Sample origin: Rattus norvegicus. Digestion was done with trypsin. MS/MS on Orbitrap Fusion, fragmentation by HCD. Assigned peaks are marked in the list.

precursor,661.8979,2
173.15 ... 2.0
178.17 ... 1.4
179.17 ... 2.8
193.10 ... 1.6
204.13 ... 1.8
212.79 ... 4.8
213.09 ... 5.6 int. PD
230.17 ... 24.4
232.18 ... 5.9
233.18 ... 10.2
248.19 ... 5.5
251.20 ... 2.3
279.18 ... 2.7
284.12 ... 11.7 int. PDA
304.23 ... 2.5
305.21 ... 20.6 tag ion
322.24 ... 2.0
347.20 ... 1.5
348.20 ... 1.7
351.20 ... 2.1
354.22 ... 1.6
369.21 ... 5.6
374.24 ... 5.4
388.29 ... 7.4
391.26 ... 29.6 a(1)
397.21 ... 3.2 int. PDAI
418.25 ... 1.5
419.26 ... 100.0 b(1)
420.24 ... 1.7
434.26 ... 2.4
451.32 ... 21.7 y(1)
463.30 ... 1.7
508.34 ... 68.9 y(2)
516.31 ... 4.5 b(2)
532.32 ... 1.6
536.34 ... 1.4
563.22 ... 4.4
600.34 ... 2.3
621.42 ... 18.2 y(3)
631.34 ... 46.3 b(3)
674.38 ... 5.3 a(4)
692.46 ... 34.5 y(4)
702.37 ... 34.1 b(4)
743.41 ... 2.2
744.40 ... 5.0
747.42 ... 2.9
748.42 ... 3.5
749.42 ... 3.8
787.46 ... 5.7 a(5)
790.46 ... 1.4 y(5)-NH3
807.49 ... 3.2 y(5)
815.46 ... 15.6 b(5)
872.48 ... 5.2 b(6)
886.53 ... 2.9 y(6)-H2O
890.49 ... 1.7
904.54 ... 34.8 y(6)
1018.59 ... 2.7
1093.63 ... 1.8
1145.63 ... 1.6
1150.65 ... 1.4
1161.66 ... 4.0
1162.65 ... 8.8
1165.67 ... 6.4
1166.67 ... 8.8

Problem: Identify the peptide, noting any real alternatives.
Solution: [TMTpro]-NPDAIGK[TMTpro] [very strong]

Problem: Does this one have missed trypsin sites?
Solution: No missed sites.

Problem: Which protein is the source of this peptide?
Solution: NADH dehydrogenase [ubiquinone] 1 alpha subcomplex subunit 9, mitochondrial (Ndufa9, Q5BK63), residues 255 to 261 (shared; other genes: 1).

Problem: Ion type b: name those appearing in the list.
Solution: b1, b2, b3, b4, b5 and b6.

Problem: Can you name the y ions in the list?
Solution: y1, y2, y3, y4, y5 and y6.